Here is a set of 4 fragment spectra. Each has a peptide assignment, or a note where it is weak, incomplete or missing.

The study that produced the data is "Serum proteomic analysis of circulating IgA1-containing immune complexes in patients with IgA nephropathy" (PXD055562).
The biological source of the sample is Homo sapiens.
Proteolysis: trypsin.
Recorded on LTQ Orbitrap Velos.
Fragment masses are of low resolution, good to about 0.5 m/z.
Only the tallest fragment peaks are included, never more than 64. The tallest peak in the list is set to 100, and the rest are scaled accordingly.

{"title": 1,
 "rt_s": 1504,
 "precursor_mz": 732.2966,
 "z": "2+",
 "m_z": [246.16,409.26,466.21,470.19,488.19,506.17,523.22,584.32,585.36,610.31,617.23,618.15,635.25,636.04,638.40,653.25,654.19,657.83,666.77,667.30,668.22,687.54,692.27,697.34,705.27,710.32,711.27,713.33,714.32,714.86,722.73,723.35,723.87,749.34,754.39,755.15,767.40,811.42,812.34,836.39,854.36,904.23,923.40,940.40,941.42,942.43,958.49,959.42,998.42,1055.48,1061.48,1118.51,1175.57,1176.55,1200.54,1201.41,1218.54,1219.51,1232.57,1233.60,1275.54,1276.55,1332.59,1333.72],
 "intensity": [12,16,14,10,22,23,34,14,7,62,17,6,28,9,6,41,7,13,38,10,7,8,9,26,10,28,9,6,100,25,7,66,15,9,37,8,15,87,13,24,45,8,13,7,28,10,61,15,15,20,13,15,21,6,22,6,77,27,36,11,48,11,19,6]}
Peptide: GSSGGGCFGGSSGGYGGL (0.99)
PTMs: none; Theoretical neutral mass: 1462.5783 Da; Bond coverage: 15 of 17; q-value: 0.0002; Organism: Homo sapiens; Specificity: one end was not made by the enzyme
Peak labels:
- 811.42: y10
- 1218.54: b15
- 723.35: parent-H2O++
- 610.31: y7
- 958.49: y11
- 1275.54: b16
- 854.36: b11
- 653.25: b8
- 754.39: y9
- 1232.57: y15
- 523.22: y6
- 941.42: b12
- 635.25: b8-H2O
- 710.32: b9
- 1219.51: b15 isotope
- 697.34: y8
- 836.39: b11-H2O
- 506.17: b7
- 488.19: b7-H2O
- 1200.54: b15-H2O
- 1175.57: y14
- 1055.48: b14
- 1332.59: b17
- 409.26: y4
- 767.40: b10
- 1118.51: y13
- 998.42: b13
- 959.42: y11 isotope
- 466.21: y5
- 812.34: y10 isotope
- 1061.48: y12
- 923.40: b12-H2O
- 246.16: y3
- 1233.60: y15 isotope
- 1276.55: b16 isotope
- 942.43: b12 isotope
- 749.34: b10-H2O
- 711.27: b9 isotope
- 692.27: b9-H2O
- 654.19: b8 isotope
- 940.40: y11-H2O
- 1201.41: b15-H2O isotope
- 1176.55: y14 isotope
- 1333.72: b17 isotope

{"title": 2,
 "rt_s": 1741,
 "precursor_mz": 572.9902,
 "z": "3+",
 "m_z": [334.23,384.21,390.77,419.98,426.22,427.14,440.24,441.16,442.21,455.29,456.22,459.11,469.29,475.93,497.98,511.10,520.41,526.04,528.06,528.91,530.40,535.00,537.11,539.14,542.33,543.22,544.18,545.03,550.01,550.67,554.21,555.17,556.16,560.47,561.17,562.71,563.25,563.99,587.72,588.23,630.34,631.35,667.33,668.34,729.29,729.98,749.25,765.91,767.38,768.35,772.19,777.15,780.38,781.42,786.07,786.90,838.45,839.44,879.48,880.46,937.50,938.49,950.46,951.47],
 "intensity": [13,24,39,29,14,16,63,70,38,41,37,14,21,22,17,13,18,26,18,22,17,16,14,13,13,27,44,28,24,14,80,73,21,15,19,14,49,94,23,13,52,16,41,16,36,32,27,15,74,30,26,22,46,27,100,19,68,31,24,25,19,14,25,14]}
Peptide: RGPEVQLVAHSPWLK (0.99)
PTMs: none; Theoretical neutral mass: 1715.9471 Da; Bond coverage: 8 of 14; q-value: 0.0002; Specificity: one end was not made by the enzyme
Peak labels:
- 786.07: b14++
- 767.38: y6
- 838.45: y7
- 440.24: b4 or b8++
- 630.34: y5
- 780.38: b7
- 544.18: b10++
- 667.33: b6
- 390.77: b7++
- 729.29: b13++
- 839.44: y7 isotope
- 768.35: y6 isotope
- 419.98: y7++
- 543.22: y4
- 781.42: b7 isotope
- 526.04: y9++
- 950.46: b9
- 879.48: b8
- 384.21: y6++
- 587.72: b11++
- 475.93: b9++
- 469.29: y8++
- 937.50: y8
- 668.34: b6 isotope
- 631.35: y5 isotope
- 938.49: y8 isotope
- 951.47: b9 isotope
- 334.23: b6++

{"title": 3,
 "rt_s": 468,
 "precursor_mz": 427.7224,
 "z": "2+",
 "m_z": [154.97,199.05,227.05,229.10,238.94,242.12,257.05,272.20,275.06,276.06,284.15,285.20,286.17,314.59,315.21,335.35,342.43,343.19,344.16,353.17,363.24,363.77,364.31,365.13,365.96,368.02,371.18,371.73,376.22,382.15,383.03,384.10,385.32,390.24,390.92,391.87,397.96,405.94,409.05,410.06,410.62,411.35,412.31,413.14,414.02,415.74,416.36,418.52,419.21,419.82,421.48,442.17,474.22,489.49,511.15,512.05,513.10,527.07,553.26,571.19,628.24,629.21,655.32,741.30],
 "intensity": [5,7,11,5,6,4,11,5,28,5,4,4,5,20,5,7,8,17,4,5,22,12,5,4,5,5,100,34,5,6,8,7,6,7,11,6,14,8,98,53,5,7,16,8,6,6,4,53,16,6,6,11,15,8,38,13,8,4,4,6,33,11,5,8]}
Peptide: EGPVEAPR (0.45); else PEDAVAPR (0.10)
Peak labels (top candidate):
- 418.52: parent-H2O++
- 363.24: y7++
- 343.19: y3
- 383.03: b4
- 571.19: y5
- 272.20: y2
- 553.26: y5-H2O
- 284.15: b3

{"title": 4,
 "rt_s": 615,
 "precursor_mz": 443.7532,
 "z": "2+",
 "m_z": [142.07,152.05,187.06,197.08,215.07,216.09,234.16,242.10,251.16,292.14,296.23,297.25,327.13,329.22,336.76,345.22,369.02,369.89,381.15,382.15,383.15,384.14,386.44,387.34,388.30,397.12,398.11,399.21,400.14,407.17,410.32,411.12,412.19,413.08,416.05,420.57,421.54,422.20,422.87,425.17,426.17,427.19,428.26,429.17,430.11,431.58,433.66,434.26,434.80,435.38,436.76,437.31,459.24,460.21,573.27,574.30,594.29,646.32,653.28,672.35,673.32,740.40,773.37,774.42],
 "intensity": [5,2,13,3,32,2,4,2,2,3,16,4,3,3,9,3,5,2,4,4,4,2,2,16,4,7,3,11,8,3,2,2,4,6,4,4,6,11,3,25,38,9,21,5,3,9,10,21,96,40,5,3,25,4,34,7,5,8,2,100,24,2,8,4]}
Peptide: LTVNPQSK (0.99)
PTMs: none; Theoretical neutral mass: 885.4920 Da; Bond coverage: 6 of 7; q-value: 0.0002; Organism: Homo sapiens; Specificity: one end was not made by the enzyme
Peak labels:
- 672.35: y6
- 434.80: parent-H2O++
- 573.27: y5
- 215.07: b2
- 459.24: y4
- 673.32: y6 isotope
- 428.26: b4
- 387.34: y7++
- 296.23: b3-H2O
- 187.06: a2
- 336.76: y6++
- 773.37: y7
- 574.30: y5 isotope
- 429.17: b4 isotope
- 460.21: y4 isotope
- 234.16: y2
- 774.42: y7 isotope
- 197.08: b2-H2O
- 345.22: y3-NH3
- 740.40: b7
- 411.12: b4-NH3
- 410.32: b4-H2O
- 653.28: b6